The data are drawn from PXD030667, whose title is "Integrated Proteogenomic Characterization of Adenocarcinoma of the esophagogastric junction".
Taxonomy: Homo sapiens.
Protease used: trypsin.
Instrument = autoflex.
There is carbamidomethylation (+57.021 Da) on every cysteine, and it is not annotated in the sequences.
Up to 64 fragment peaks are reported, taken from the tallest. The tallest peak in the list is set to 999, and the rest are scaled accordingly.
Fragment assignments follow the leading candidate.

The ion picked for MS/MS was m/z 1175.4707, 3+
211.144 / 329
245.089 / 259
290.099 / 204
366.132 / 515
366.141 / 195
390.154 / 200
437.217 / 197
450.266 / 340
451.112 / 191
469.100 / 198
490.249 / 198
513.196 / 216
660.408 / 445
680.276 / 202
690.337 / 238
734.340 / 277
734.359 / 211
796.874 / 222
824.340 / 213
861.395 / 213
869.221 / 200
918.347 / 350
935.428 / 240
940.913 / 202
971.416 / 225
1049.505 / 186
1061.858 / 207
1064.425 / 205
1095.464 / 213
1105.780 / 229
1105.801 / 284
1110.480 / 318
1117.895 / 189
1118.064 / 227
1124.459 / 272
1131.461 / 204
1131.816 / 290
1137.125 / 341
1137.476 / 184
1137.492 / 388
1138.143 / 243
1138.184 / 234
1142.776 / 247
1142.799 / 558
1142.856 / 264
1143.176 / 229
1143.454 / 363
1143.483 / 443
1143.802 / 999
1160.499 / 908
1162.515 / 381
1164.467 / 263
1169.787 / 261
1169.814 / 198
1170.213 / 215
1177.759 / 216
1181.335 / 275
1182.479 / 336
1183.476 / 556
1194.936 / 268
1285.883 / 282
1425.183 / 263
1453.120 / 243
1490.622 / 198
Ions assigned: 734.36 = y(6); 1117.90 = y(19)^2; 211.14 = b(2); 450.27 = b(5); 660.41 = b(7); 1142.80 = prec-98^3; 1169.79 = prec-17^3
Proposed peptide: LPPAAPIADSENNNSTMAS(+79.97)AS(+79.97)EGEM(+15.99)ECGQELK
Confidence: 0.30
Next best: LPPAAPIADSENNNSTM(+15.99)AS(+79.97)AS(+79.97)EGEMECGQELK - 0.10; anything else - 0.60